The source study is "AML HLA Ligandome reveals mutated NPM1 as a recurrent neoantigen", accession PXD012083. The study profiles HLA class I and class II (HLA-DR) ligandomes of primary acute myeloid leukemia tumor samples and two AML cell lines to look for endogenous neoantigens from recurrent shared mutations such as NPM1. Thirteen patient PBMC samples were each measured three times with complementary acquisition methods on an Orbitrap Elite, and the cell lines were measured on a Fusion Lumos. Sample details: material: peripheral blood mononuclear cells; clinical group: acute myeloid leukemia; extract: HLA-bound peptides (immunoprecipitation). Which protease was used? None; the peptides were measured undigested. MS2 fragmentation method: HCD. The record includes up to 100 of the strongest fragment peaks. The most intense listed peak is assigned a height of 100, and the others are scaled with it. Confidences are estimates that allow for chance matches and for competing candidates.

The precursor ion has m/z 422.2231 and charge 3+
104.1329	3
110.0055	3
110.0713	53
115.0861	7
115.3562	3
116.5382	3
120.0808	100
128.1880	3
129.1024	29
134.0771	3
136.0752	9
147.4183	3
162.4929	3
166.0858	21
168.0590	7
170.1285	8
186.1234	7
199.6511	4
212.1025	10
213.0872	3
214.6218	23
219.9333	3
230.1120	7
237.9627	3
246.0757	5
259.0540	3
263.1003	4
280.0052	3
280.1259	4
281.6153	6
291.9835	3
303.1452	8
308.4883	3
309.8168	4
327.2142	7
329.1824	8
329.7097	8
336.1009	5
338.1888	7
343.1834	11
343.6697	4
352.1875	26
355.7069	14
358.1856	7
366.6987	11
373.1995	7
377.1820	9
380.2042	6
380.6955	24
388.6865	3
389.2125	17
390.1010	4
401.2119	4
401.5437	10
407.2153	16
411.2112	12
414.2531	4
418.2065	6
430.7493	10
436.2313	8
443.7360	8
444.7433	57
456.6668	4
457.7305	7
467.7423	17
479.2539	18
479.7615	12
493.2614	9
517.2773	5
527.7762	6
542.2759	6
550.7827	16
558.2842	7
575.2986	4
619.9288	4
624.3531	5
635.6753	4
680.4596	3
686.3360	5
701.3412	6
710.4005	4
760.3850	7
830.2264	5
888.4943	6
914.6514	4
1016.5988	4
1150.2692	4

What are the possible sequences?
RRDFQGKPNF
Match probability: 99%

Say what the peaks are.
imm(F) 120.08; b(7)^2+ 444.74; b(5)^2+ 352.19; b(6)^2+ 380.70; b(3)^2+ 214.62; y(1) 166.09; b(3)-NH3 411.21; b(5)-H2O^2+ 343.18; internal PN 212.10; y(3) 377.18; b(7)-NH3^2+ 436.23; b(4)-NH3 558.28; b(6) 760.39; internal GK 186.12; b(5)-NH3 686.34; b(4) 575.30; b(5)-NH3^2+ 343.67; y(2)-NH3 263.10; y(2) 280.13